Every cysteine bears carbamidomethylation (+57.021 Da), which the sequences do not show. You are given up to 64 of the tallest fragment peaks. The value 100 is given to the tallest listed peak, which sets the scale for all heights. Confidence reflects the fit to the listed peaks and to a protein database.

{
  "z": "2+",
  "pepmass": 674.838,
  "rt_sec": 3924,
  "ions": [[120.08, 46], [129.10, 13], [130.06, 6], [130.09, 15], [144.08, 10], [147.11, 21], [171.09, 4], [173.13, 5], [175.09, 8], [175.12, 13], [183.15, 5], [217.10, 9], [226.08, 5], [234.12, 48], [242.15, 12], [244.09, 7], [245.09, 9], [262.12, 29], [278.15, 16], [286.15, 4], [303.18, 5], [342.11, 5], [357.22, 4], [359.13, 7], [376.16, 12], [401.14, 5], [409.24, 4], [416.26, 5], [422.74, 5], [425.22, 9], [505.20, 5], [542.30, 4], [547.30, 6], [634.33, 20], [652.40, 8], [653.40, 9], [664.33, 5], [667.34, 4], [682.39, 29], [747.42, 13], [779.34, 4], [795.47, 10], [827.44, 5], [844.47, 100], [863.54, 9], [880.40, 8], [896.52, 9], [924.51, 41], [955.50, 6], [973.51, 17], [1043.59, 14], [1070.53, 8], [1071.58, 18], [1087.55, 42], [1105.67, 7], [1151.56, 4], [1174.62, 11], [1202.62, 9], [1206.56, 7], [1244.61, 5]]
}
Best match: NFNEPLSMLQR
Confidence: almost certain, 99%
Formula: C58H93N17O18S
Precursor neutral mass: 1347.661 Da
Order taken from the database: N1-F2
Annotated peaks: 120.08: Imm-F, 175.12: y1+, 226.08: int NE-H2O, 234.12: a2+, 242.15: int LQ, 244.09: int NE, 245.09: b2-NH3+, 262.12: b2+, 286.15: y2-NH3+, 303.18: y2+, 359.13: b3-NH3+, 376.16: b3+, 416.26: y3+, 422.74: y7++, 505.20: b4+, 542.30: int PLSML, 547.30: y4+, 634.33: y5+, 747.42: y6+, 827.44: y7-NH3+, 844.47: y7+, 955.50: y8-H2O+, 973.51: y8+, 1070.53: y9-NH3+, 1087.55: y9+

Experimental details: Organism of origin: Homo sapiens. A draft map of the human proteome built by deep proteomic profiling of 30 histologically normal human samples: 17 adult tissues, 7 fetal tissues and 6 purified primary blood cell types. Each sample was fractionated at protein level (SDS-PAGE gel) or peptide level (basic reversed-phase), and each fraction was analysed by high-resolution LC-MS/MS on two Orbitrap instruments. Sample details: clinical group: histologically normal; time: adult; material: B cells; extract: basic reversed-phase peptide fractionation; method: basic reversed-phase fractionation, LTQ Orbitrap Elite; fraction: 19. These are HCD spectra.